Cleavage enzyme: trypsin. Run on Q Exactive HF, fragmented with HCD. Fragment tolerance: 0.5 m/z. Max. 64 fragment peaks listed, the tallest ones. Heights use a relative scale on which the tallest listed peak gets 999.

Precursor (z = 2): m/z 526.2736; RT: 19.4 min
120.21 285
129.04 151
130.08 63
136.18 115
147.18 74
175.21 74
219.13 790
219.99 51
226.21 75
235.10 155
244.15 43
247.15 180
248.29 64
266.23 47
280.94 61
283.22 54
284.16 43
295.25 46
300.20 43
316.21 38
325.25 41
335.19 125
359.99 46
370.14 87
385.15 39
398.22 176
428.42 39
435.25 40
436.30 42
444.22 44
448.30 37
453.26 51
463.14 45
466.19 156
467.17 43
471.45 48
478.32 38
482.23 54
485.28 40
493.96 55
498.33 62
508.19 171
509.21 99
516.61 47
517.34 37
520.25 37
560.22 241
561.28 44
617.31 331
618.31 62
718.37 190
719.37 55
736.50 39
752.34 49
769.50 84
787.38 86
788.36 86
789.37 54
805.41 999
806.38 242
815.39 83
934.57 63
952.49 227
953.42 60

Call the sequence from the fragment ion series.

The precursor ion at m/z 526.2736 carries charge 2+, so its neutral mass is 1050.533 Da.

The y ions, taken from the C-terminus, build up from water plus a proton (19.018):
y1 147.18: +128.16 = K/Q
y3 335.19: +188.01 = tentatively G + M, or S + T, order unknown
y4 463.14: +127.95 = K/Q
y5 560.22: +97.08 = P
y6 617.31: +57.09 = G
y7 718.37: +101.06 = T
y8 805.41: +87.04 = S
y9 952.49: +147.08 = F
Last y -> MH+ (whole peptide): 99.05 = V

The b-ion series, read from the N-terminus, with a start of 1.007 (one proton):
b2 247.15: +246.14 = tentatively D + M, or F + V, or M(+15.99) + V, order unknown
b4 435.25: +188.10 = tentatively G + M, or S + T, order unknown

These steps get as far as VFSTGP(K/Q)[188.01 Da](K/Q), leaving the gaps open.

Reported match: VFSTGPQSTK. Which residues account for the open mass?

188.01 = ST (calculated 188.080)
Peptide mass: 1050.535 Da (calculated).

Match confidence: 99%
Peak assignments:
147.18,y1
335.19,y3
463.14,y4
560.22,y5
617.31,y6
718.37,y7
805.41,y8
952.49,y9
247.15,b2
435.25,b4
129.04,y1-H2O
788.36,y8-NH3
316.21,b3-H2O
219.13,a2
787.38,b8-NH3 or y8-H2O
517.34,precursor-H2O 2+
120.21,imm(F)
618.31,y6 isotope
719.37,y7 isotope
789.37,y8-NH3 isotope
806.38,y8 isotope
953.42,y9 isotope